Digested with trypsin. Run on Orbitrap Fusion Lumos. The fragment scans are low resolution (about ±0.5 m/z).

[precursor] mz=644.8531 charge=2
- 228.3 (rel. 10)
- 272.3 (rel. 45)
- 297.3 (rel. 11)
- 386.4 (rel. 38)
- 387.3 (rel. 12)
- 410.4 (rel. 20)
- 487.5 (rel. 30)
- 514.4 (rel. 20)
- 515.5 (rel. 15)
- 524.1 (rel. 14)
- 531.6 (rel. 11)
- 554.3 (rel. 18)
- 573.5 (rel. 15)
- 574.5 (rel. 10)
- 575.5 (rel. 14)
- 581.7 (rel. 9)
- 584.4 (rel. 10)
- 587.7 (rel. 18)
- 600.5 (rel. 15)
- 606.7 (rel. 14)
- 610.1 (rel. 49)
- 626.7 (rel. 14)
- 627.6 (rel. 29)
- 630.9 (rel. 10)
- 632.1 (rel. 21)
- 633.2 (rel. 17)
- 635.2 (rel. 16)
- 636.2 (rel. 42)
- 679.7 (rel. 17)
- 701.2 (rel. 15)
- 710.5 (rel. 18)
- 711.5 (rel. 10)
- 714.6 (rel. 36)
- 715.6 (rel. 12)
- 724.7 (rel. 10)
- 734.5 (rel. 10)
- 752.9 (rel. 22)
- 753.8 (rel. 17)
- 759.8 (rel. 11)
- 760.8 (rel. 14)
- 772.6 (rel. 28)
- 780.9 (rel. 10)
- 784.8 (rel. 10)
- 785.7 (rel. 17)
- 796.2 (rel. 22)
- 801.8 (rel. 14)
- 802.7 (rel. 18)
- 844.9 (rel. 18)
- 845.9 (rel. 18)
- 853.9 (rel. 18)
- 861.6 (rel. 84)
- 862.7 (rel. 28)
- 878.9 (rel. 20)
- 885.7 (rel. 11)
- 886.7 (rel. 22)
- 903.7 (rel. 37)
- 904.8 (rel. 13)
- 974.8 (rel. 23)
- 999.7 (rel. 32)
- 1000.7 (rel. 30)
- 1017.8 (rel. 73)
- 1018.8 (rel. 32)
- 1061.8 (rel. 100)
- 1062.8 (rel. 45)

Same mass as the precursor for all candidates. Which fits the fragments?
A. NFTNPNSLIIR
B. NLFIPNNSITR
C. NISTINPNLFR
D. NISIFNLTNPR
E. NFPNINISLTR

Best fit: D
Counting the matched b and y ions gives 4 for A, 5 for B, 7 for C, 15 for D and 2 for E.

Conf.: secure
Explained peaks: y2+ 272.3; y3+ 386.4; y4+ 487.5; y5+ 600.5; y6+ 714.6; y7+ 861.6; y8+ 974.8; y9+ 1061.8; y9++ 531.6; b2+ 228.3; b5+ 575.5; b7+ 802.7; b8+ 903.7; b9+ 1017.8; b3-H2O+ 297.3; b4-H2O+ 410.4; b8-H2O+ 885.7; b8-NH3+ 886.7; b9-H2O+ 999.7; precursor-H2O++ 636.2; y3+ isotope 387.3; y6+ isotope 715.6; y7+ isotope 862.7; b8+ isotope 904.8; b9+ isotope 1018.8; y9+ isotope 1062.8